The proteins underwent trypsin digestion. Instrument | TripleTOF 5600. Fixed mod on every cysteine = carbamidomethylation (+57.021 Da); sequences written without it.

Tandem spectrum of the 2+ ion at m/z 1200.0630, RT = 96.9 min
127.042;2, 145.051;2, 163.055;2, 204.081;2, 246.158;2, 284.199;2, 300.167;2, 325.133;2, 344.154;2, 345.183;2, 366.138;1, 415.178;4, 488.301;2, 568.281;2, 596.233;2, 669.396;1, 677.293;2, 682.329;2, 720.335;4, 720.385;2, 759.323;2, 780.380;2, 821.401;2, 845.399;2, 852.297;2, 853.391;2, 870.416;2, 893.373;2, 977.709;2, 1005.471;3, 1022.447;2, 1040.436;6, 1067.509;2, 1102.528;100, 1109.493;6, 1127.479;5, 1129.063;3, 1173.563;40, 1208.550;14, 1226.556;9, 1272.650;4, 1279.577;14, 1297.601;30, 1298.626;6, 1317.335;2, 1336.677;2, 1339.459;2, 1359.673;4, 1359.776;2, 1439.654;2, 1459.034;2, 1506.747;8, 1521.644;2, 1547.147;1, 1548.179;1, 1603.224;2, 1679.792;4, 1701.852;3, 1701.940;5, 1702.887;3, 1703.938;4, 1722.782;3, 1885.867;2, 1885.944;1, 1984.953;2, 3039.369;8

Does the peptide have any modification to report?
None to report.

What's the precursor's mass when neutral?
Mass (neutral) 2398.111 Da, computed as (m/z − 1.00728) × 2.

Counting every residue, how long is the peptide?
Peptide length = 22 residues.

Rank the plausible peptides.
DDLAVYSEFSVAPPSTCTNVAR
Certainty: high

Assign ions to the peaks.
246.158 y2, 415.178 b4, 720.335 y6, 821.401 y7, 853.391 y16-NH3(2+), 893.373 b8, 1005.471 y9, 1022.447 b9-H2O, 1102.528 y10, 1109.493 b10-H2O, 1127.479 b10, 1173.563 y11, 1208.550 b11-H2O, 1226.556 b11, 1272.650 y12, 1279.577 b12-H2O, 1297.601 b12, 1359.673 y13, 1506.747 y14, 1679.792 b16, 1722.782 y16, 1885.867 y17, 1984.953 y18

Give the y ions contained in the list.
y2, y6, y7, y9, y10, y11, y12, y13, y14, y16, y17 and y18.

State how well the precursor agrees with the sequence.
The theoretical m/z is 1200.0628, which gives an error of +0.1 ppm.

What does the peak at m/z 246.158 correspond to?
That peak, m/z 246.158, is y2: the last 2 residues (AR), charge 1+.